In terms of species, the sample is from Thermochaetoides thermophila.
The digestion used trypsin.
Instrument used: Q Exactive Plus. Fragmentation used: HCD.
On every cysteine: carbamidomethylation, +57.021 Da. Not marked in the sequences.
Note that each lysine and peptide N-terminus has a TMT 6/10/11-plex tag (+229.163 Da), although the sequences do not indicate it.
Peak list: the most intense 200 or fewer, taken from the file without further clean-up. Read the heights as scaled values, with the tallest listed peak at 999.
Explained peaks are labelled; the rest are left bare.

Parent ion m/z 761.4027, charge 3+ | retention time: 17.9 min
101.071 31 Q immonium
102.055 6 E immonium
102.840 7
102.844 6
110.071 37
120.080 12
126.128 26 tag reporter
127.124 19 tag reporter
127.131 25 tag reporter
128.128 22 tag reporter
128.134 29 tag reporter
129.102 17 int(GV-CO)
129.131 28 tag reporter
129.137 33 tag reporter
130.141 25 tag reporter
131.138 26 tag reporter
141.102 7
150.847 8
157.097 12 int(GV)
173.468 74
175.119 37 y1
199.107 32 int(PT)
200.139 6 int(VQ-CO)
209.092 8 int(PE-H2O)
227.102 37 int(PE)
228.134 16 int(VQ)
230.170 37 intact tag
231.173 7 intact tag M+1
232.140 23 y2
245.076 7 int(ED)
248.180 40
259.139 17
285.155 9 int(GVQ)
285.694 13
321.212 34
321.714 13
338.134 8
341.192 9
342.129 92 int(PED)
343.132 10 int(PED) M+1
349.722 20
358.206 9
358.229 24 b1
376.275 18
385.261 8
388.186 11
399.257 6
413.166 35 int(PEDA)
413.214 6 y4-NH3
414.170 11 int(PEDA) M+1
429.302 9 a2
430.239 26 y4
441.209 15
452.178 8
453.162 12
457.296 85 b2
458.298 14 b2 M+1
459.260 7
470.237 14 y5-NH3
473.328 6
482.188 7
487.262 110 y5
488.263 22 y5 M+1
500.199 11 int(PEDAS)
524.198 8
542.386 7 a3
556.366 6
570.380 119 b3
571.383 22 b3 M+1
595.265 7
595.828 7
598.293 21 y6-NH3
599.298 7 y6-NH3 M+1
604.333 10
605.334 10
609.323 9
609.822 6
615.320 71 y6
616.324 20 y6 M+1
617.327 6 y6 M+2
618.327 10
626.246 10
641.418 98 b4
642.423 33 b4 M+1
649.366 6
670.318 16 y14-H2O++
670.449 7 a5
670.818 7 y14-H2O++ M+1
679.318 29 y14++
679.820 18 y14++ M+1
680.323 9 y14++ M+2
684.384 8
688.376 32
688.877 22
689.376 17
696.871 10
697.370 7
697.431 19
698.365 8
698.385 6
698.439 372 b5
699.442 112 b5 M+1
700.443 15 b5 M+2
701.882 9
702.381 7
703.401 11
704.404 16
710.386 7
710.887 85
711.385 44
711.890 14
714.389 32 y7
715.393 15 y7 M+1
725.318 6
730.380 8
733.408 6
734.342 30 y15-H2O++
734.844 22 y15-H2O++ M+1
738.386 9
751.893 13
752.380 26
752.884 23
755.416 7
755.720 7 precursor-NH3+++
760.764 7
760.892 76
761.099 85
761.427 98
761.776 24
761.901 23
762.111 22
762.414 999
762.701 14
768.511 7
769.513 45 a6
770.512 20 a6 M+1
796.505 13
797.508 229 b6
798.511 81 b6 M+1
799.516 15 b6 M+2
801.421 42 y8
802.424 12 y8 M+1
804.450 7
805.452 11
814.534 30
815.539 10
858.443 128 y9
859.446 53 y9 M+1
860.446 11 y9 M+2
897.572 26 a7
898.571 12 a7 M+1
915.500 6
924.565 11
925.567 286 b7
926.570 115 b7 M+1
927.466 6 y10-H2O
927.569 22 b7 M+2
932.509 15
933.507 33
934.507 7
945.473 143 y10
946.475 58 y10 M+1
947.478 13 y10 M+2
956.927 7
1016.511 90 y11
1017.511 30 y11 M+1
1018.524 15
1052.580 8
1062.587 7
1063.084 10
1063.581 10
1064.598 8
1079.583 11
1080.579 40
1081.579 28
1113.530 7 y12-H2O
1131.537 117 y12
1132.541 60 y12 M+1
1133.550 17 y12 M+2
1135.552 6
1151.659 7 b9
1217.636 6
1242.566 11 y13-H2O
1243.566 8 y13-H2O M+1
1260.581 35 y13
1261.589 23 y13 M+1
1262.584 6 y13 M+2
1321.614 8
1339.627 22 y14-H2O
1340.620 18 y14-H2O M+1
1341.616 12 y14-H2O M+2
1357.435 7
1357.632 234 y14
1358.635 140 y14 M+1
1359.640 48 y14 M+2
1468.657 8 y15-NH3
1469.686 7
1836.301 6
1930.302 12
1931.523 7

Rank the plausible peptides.
- QVLAGVQPEDASGSVQGPTGR 0.99

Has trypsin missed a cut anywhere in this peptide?
No.

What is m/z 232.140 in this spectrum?
The annotation at m/z 232.140 is y2, which stands for the last 2 residues (GR), charge 1+.

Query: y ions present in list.
y1, y2, y4, y5, y6, y7, y8, y9, y10, y11, y12, y13 and y14.

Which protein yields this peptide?
AMP-dependent synthetase/ligase domain-containing protein (CTHT_0028540, G0S7R4, Chaetomium thermophilum), residues 110 to 130.